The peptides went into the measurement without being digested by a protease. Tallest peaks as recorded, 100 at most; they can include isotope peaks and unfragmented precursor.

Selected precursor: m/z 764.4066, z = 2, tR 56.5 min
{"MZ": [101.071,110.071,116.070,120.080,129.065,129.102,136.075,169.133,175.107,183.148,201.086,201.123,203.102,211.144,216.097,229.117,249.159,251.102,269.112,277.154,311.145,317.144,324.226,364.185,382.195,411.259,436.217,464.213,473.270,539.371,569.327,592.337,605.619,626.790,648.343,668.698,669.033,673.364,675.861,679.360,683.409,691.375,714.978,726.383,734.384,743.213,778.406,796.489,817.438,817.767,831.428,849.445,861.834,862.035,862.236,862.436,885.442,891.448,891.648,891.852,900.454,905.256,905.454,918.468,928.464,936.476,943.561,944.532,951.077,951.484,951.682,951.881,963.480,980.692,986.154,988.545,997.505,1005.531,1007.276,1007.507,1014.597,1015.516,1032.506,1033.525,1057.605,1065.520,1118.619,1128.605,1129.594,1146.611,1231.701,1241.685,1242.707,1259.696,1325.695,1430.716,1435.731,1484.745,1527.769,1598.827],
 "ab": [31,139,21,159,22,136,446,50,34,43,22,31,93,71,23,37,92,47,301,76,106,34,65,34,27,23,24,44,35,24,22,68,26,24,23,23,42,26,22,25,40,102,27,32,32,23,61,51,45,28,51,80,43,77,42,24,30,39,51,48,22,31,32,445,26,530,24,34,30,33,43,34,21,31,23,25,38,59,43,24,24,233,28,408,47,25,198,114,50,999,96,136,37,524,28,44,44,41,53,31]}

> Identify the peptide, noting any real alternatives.
1. TTNFKVSASPLLYS (secure)

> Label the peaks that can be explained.
imm F 120.080, imm Y 136.075, a2 175.107, internal PL-CO 183.148, b2 203.102, internal PL 211.144, internal TN 216.097, internal LY-CO 249.159, y2-H2O 251.102, y2 269.112, internal LY 277.154, b3 317.144, internal PLL 324.226, y3-H2O 364.185, y3 382.195, internal SPLL 411.259, a4 436.217, b4 464.213, y5 592.337, b6-H2O 673.364, y6 679.360, b6 691.375, b7 778.406, b8-H2O 831.428, b8 849.445, b9-H2O 918.468, b9 936.476, a10 1005.531, b10-H2O 1015.516, b10 1033.525, a11 1118.619, b11-H2O 1128.605, b11-NH3 1129.594, b11 1146.611, a12 1231.701, b12-H2O 1241.685, b12 1259.696, y12 1325.695

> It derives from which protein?
Transferrin receptor protein 1 (TFRC, A0AAA9U1C1), residues 537 to 550.